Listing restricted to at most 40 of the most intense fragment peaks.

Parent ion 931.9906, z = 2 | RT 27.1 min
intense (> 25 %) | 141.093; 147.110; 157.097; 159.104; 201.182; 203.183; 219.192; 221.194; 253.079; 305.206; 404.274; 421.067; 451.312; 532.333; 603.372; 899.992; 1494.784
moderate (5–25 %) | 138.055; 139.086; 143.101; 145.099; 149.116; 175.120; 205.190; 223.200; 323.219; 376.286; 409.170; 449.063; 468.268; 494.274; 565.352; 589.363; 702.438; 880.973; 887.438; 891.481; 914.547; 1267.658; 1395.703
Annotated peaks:
305.206 tag ion
376.286 a1
404.274 b1
451.312 y1
532.333 b2
565.352 y2
603.372 b3
899.992 prec-CH4SO(2+)
1395.703 y10-CH4SO
Candidate: [iTRAQ8plex]-VQAGM[Oxidation]ESQFNK[iTRAQ8plex] (secure)
PTMs: an iTRAQ 8-plex tag on the N-terminus, oxidation on M5 and an iTRAQ 8-plex tag on K11
Cleavages seen: 5 of 10
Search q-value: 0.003
Termini: one end was not made by the enzyme
Residues the ladder does not order: G4-F9

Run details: The sample analysed here came from Penaeus vannamei. Sample details: material: hepatopancreas; treatment: white spot syndrome virus infection; time: 12 h post infection. The peptides come from proteins digested with trypsin. The instrument was Q Exactive HF.